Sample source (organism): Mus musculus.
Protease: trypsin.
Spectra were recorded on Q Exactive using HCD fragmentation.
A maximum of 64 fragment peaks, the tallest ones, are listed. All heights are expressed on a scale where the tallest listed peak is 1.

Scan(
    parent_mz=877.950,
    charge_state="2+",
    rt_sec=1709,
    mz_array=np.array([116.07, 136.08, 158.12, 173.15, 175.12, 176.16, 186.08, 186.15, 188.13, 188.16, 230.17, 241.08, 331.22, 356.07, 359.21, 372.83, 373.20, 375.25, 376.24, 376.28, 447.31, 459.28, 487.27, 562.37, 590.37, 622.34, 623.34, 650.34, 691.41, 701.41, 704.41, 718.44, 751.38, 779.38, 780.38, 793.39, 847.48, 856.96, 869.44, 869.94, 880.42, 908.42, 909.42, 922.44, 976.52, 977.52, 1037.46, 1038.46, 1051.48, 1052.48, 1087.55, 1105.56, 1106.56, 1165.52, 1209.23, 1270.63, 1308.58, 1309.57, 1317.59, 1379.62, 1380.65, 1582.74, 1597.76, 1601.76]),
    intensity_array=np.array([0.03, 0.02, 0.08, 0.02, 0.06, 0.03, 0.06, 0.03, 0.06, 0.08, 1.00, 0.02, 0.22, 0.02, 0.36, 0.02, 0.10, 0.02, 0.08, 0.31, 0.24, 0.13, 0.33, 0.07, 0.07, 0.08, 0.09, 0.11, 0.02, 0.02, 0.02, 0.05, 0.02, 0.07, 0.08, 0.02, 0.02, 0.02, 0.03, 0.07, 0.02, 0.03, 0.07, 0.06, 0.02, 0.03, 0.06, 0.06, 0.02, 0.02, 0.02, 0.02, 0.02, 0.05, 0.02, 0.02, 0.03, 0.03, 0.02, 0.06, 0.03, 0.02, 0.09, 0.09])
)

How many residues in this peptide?
The peptide is 10 residues long.

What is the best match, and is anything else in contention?
#1 (tmt)-EQYEEEQE(me)AK(tmt) 90%

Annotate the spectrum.
136.08 (imm. Y), 230.17 (tag ion), 331.22 (a1), 359.21 (b1), 376.28 (y1), 447.31 (y2), 459.28 (a2), 487.27 (b2), 590.37 (y3), 622.34 (a3), 650.34 (b3), 701.41 (y4-NH3), 718.44 (y4), 751.38 (a4), 779.38 (b4), 847.48 (y5), 869.44 (p-NH3 2+), 880.42 (a5), 908.42 (b5), 976.52 (y6), 1037.46 (b6), 1038.46 (b6 13C), 1087.55 (y7-H2O), 1105.56 (y7), 1106.56 (y7 13C), 1165.52 (b7), 1308.58 (b8), 1309.57 (b8 13C), 1379.62 (b9)

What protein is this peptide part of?
Myosin-4 (Myh4, Q5SX39), residues 1349 to 1358 (shared; other genes: 1).